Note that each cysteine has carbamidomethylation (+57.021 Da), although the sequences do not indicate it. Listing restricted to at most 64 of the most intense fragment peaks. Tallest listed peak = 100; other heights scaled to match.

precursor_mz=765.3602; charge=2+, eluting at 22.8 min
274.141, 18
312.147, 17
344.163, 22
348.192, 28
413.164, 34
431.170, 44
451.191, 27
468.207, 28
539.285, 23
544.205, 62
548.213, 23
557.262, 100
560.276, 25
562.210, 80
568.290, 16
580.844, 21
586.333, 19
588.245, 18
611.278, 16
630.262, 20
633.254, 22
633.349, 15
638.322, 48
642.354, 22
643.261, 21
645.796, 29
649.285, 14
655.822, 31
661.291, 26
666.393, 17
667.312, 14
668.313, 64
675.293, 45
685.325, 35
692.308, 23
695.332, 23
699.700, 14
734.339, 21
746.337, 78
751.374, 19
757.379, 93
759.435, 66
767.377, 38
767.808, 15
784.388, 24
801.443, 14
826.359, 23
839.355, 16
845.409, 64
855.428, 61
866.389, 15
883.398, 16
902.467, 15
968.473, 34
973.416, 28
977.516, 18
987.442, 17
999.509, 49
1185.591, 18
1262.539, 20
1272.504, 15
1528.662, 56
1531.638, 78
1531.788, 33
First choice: DDLSMIAVQGPNAQA
ID confidence: 90%
Other contenders: none found
PTMs: none
Chemical formula: C63H104N18O24S
Theoretical neutral mass: 1528.7192 Da
Precursor mass error: -8.7 ppm
Explained intensity: 36%
Bond coverage: 6 of 14
Neutral mass: 1528.706 Da
Specificity: one end was not made by the enzyme
Order not shown by the fragments: D1-S4, G10-A15
Fragment assignments: 413.164 -> b4-H2O+; 431.170 -> b4+; 544.205 -> b5-H2O+; 557.262 -> y6+; 562.210 -> b5+; 668.313 -> y7-NH3+; 675.293 -> b6+; 685.325 -> y7+; 746.337 -> b7+; 767.377 -> y8-NH3+; 784.388 -> y8+; 845.409 -> b8+; 855.428 -> y9+

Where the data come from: Protein digestion was performed with trypsin. Data were collected on timsTOF Pro.